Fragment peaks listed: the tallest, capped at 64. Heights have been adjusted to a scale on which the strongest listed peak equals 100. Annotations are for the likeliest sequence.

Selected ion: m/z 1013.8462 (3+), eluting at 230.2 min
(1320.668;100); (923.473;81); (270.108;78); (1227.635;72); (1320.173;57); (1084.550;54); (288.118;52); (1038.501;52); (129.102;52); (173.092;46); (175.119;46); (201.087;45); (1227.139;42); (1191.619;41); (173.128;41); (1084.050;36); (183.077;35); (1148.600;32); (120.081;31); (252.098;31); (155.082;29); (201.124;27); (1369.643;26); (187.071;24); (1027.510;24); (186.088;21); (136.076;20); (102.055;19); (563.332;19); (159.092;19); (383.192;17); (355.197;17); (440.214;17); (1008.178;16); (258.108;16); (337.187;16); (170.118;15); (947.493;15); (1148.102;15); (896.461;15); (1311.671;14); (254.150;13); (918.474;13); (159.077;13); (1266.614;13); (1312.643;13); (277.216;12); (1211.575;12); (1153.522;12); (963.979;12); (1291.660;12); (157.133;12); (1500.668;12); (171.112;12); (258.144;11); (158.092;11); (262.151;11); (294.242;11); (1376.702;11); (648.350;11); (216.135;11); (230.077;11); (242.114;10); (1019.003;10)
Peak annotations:
175.119  y(1) +R
262.151  y(2) +S
648.350  y(5) +SWL
923.473  y(7) +FQ
1038.501  y(8) +D
1153.522  y(9) +D
1266.614  y(10) +L
1027.510  y(16)^2
1084.050  y(17)^2 +L
1148.102  y(18)^2 +K
1191.619  y(19)^2 +S
1227.139  y(20)^2 +A
1291.660  y(21)^2 +E
1320.173  y(22)^2 +G
1376.702  y(23)^2 +L
201.087  b(2) +EA
288.118  b(3) +S
158.092  y(1)-17
1019.003  y(16)-17^2
1311.671  y(22)-17^2
183.077  b(2)-18
270.108  b(3)-18
383.192  b(4)-18
440.214  b(5)-18
102.055  a(1)
173.092  a(2)
1008.178  prec-17^3
159.077  internal AS
171.112  internal LG
173.128  internal SL-28
187.071  internal GE
201.124  internal SL
216.135  internal SK
258.108  internal GEA
258.144  internal SLG
120.081  F immonium
159.092  W immonium
1084.550  y(17)^2 iso1
1148.600  y(18)^2 iso1
1227.635  y(20)^2 iso1
1320.668  y(22)^2 iso1
Ranking: {"EASLGEASKLQQFLRDLDDFQSWLSR": "very high"}
Modified residues: none
Calculated monoisotopic mass: 3038.5098 Da
Precursor mass error: +2.3 ppm
Bonds covered: 16 of 25
From protein: Spectrin beta chain, non-erythrocytic 1 (SPTBN1, Q01082)
Precursor neutral mass: 3038.517 Da
Stretches of unproven order: E1-A2, Q11-D16, F20-Q21, S22-L24

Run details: The sample was prepared from Homo sapiens. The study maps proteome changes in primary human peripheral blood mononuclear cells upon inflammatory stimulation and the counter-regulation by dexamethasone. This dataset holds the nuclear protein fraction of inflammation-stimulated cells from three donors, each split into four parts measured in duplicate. Recorded for this sample: material: peripheral blood mononuclear cells; treatment: inflammatory stimulation; extract: nuclear proteins; method: Q Exactive LC-MS/MS. Cleaved with trypsin. Fragmentation type: HCD.